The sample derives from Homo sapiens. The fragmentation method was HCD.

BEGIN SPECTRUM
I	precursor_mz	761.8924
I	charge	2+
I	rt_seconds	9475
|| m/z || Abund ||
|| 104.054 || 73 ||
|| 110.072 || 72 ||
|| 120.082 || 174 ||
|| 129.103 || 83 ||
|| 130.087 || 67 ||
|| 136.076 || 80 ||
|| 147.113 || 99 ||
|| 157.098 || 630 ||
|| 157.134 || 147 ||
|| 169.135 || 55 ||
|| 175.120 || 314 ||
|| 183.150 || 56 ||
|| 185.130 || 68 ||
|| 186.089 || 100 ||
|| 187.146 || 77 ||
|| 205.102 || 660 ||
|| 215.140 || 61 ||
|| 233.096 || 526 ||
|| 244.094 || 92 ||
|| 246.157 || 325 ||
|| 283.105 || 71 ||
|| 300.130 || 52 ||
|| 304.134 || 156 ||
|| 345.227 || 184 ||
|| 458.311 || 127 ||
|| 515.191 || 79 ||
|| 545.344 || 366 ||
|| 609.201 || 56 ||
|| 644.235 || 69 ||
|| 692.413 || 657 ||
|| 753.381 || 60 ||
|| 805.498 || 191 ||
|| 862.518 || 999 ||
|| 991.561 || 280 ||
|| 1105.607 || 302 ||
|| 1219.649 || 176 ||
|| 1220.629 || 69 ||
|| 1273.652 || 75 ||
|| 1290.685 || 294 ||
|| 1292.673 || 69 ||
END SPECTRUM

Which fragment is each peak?
175.120 y1 +R | 246.157 y2 +A | 345.227 y3 +V | 458.311 y4 +L | 545.344 y5 +S | 692.413 y6 +F | 805.498 y7 +L | 862.518 y8 +G | 991.561 y9 +E | 1105.607 y10 +N | 1219.649 y11 +N | 1290.685 y12 +A | 233.096 b2 +TM | 304.134 b3 +A | 1273.652 y12-NH3 | 515.191 b5-NH3 | 644.235 b6-NH3 | 205.102 a2 | 753.381 p-NH3^2 | 186.089 AN internal | 244.094 NE internal | 300.130 ANN internal | 104.054 immonium M | 120.082 immonium F

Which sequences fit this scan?
TMANNEGLFSLVAR
How sure: 0.99
Alternative assignments: nothing close